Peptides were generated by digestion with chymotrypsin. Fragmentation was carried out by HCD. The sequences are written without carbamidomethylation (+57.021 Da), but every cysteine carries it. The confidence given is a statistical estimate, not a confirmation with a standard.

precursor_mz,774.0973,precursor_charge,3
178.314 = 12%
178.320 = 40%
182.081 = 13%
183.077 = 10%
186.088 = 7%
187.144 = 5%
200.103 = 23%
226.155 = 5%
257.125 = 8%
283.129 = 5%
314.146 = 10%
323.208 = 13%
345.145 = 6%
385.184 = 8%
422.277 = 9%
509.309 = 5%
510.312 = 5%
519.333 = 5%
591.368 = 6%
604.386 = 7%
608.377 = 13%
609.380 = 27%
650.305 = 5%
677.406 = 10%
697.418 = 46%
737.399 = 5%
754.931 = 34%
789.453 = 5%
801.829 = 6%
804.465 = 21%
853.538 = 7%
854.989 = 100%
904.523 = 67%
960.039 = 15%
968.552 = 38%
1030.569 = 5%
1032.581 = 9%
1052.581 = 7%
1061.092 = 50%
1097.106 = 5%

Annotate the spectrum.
[(183.077, "b2-NH3"), (186.088, "int(QG)"), (200.103, "b2"), (257.125, "b3"), (314.146, "int(QGQ)"), (385.184, "b4"), (519.333, "y10²⁺"), (604.386, "y12²⁺"), (697.418, "y14²⁺"), (754.931, "y15²⁺"), (804.465, "y16²⁺"), (853.538, "y8"), (854.989, "y17²⁺"), (904.523, "y18²⁺"), (960.039, "y19-NH3²⁺"), (968.552, "y19²⁺"), (1032.581, "y20²⁺"), (1052.581, "y21-NH3²⁺"), (1061.092, "y21²⁺")]

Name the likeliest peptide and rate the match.
* AQGQQVTVDGEAVALPVAVGRVR (confidence 99%)